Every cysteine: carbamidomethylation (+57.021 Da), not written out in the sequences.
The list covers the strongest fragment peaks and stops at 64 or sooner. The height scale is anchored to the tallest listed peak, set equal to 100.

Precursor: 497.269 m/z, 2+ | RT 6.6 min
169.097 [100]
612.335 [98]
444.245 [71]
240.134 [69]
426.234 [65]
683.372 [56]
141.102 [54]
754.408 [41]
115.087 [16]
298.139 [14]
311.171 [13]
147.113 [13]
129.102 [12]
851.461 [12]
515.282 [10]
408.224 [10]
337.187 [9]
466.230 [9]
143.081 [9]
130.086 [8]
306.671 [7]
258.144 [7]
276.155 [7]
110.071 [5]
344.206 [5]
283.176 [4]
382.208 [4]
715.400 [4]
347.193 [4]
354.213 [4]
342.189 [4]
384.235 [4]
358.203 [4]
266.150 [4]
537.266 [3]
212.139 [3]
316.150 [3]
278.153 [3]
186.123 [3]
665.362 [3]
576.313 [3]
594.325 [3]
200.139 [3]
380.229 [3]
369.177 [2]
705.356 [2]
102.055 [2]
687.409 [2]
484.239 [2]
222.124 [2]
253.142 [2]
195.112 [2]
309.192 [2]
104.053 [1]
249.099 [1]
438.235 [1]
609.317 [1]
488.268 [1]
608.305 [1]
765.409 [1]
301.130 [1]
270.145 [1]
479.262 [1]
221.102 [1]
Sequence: AAPAAPAPAEK
ID confidence: fairly high
Modified residues: none
Calculated mass: 992.5291 Da
Intensity explained: 92%
Bonds covered: 9 of 10
Species: Homo sapiens
Neutral mass: 992.523 Da
Order not shown by the fragments: none
Peak annotations: {"102.06": "E immonium", "115.09": "a2", "129.10": "y1-H2O", "130.09": "y1-NH3", "141.10": "internal-AP-CO", "143.08": "b2", "147.11": "y1", "169.10": "internal-AP", "212.14": "a3", "222.12": "b3-H2O", "240.13": "b3", "258.14": "y5++", "266.15": "internal-PAP", "276.16": "y2", "283.18": "a4", "298.14": "internal-PAE", "306.67": "y6++", "311.17": "b4", "337.19": "internal-PAAP", "342.19": "y7++", "347.19": "y3", "354.21": "a5", "369.18": "internal-APAE", "382.21": "b5", "408.22": "internal-PAAPA", "426.23": "y9++", "444.25": "y4", "466.23": "internal-PAPAE", "479.26": "b6", "488.27": "p-H2O++", "515.28": "y5", "594.33": "y6-H2O", "612.34": "y6", "665.36": "y7-H2O", "683.37": "y7", "754.41": "y8", "851.46": "y9"}

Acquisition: Biological source: Homo sapiens. Fragmented using HCD.